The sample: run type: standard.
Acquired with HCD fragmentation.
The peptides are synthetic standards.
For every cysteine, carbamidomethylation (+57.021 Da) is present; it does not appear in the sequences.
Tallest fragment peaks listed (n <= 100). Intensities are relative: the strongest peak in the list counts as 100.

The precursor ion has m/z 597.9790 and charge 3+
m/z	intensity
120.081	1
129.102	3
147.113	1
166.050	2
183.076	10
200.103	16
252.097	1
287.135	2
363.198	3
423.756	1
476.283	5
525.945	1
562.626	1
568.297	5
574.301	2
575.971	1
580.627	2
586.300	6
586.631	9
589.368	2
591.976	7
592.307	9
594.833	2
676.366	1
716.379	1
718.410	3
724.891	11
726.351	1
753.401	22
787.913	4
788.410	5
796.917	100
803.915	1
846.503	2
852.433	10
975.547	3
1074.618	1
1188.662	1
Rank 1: AQSGPYNVEKEILTSR (near certain)
Mods: none | Molecular formula: C77H126N22O27 | Error: -0.6 ppm | Share of listed intensity explained: 86% | Bonds covered: 13 of 15 | Observed mass: 1790.915 Da | Order taken from the database: T14-R16
Assigned peaks: 183.076 (b2-NH3) | 200.103 (b2) | 287.135 (b3) | 363.198 (y3) | 423.756 (y7 2+) | 476.283 (y4) | 574.301 (y15 3+) | 589.368 (y5) | 591.976 (prec-H2O 3+) | 592.307 (prec-NH3 3+) | 594.833 (y10 2+) | 676.366 (y11 2+) | 716.379 (y12-NH3 2+) | 718.410 (y6) | 724.891 (y12 2+) | 753.401 (y13 2+) | 787.913 (y14-H2O 2+) | 788.410 (y14-NH3 2+) | 796.917 (y14 2+) | 846.503 (y7) | 852.433 (y15-NH3 2+) | 975.547 (y8) | 1074.618 (y9) | 1188.662 (y10)